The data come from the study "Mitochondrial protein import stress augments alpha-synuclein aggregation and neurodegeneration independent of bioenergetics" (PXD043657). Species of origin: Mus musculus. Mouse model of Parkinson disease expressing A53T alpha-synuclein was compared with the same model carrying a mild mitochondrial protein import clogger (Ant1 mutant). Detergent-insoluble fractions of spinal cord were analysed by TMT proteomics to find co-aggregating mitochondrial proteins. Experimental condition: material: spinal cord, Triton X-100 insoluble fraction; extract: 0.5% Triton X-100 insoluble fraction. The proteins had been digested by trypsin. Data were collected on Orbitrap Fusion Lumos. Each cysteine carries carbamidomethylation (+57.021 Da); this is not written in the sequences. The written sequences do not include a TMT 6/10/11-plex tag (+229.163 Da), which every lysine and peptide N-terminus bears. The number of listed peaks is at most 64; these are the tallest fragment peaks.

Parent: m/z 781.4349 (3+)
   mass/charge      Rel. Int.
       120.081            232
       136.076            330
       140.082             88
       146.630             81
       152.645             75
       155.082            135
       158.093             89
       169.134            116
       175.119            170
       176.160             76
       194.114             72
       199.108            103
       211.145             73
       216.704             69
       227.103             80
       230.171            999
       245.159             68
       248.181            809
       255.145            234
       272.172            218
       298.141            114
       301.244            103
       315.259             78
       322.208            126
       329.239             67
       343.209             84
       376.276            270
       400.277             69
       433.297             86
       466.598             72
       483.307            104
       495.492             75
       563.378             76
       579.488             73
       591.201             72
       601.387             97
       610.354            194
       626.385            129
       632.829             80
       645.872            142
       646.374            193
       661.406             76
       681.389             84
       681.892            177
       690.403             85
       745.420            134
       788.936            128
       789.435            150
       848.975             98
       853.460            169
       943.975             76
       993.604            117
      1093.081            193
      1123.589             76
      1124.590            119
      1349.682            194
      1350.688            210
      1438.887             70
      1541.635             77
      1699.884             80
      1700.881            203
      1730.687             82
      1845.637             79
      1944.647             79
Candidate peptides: {"VASRPGPVPEAAQSFLYAPR": "confident, 99%"}
Modified residues: only the fixed ones
Chemical formula: C104[13C]4H169N28[15N]O29
Precursor error: +3.5 ppm
Protein's organism: Mus musculus
Precursor neutral mass: 2341.283 Da
Residues whose order the peaks leave open: S3-R4, P5-V8, P9-E10, F15-Y17
Identified fragments: 175.119: y1 +R | 272.172: y2 +P | 343.209: y3 +A | 853.460: y7 | 1123.589: y10 +AAQ | 1349.682: y12 +PE | 1699.884: y16 | 329.239: b1 +V | 400.277: b2 +A | 322.208: b4++ +SR | 993.604: b8 | 610.354: b10++ +PE | 645.872: b11++ +A | 681.389: b12++ +A | 745.420: b13++ +Q | 788.936: b14++ +S | 158.093: y1-NH3 | 255.145: y2-NH3 | 626.385: b4-NH3 | 301.244: a1 | 298.141: internal-PEA | 120.081: Imm-F | 136.076: Imm-Y | 230.171: whole tag | 646.374: b11++ M+1 | 789.435: b14++ M+1 | 1350.688: y12 M+1